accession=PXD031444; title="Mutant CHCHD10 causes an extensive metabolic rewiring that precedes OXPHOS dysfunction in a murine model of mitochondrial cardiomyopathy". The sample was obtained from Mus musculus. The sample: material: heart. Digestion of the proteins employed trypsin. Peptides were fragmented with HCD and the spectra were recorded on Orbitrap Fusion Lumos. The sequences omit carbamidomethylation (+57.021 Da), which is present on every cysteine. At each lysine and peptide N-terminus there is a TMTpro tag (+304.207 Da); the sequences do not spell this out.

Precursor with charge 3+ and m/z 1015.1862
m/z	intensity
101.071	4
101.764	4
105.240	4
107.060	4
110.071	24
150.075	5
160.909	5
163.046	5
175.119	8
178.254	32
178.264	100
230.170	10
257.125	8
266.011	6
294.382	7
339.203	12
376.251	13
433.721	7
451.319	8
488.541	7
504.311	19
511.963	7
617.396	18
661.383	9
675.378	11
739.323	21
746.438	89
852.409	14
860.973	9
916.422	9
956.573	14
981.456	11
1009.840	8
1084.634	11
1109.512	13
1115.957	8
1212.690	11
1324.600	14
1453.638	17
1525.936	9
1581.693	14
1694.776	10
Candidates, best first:
1) AQLEPLQQHLQESQQEISSMQMR (confidence 99%)
Elemental formula: C121[13C]7H212N36[15N]2O43S2
Theoretical neutral mass: 3042.5187 Da
Precursor mass error: +5.9 ppm
Share of listed intensity explained: 59%
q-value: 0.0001
Source protein: Epidermal growth factor receptor substrate 15 (Eps15, P42567)
Protein positions: 473-495
Fragment annotation:
101.071	4	immonium Q
101.764	4	unassigned
105.240	4	unassigned
107.060	4	unassigned
110.071	24	immonium H
150.075	5	unassigned
160.909	5	unassigned
163.046	5	unassigned
175.119	8	y1
178.254	32	unassigned
178.264	100	unassigned
230.170	10	unassigned
257.125	8	int QQ
266.011	6	unassigned
294.382	7	unassigned
339.203	12	int PLQ
376.251	13	b1
433.721	7	unassigned
451.319	8	unassigned
488.541	7	unassigned
504.311	19	b2
511.963	7	unassigned
617.396	18	b3
661.383	9	unassigned
675.378	11	b9++
739.323	21	y6
746.438	89	b4
852.409	14	y7
860.973	9	unassigned
916.422	9	y15++
956.573	14	b6
981.456	11	y8
1009.840	8	unassigned
1084.634	11	b7
1109.512	13	y9
1115.957	8	unassigned
1212.690	11	b8
1324.600	14	y11
1453.638	17	y12
1525.936	9	unassigned
1581.693	14	y13
1694.776	10	y14